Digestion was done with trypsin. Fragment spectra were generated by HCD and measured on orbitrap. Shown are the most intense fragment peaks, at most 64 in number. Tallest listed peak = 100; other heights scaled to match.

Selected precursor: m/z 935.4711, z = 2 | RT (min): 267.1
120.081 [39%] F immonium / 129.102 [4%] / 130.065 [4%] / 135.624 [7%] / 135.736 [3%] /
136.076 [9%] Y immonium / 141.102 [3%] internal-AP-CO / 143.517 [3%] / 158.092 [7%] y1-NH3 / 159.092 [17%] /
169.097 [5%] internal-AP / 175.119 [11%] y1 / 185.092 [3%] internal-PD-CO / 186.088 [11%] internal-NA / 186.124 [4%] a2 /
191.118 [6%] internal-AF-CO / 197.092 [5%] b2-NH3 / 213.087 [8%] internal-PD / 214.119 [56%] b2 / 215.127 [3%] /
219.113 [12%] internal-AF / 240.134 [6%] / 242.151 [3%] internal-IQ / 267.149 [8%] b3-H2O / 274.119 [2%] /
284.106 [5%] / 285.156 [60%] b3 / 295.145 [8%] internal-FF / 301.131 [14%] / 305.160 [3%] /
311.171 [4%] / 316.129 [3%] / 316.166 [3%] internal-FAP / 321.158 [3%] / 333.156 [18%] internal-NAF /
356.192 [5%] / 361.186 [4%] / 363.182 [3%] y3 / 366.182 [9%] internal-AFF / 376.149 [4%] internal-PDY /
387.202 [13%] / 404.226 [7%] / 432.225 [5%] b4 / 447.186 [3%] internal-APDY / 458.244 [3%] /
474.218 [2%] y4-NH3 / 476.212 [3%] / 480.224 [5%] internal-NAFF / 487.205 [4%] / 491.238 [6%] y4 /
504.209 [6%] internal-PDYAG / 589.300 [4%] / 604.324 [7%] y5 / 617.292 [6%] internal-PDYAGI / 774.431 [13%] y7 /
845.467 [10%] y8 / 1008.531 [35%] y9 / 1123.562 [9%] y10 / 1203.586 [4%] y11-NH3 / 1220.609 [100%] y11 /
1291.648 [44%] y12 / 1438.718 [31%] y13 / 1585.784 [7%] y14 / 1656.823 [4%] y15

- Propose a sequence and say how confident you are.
  VNAFFAPDYAGIIQGMR [almost certain, 99%]

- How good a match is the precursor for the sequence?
  Calculated m/z: 935.4694; error: +1.8 ppm.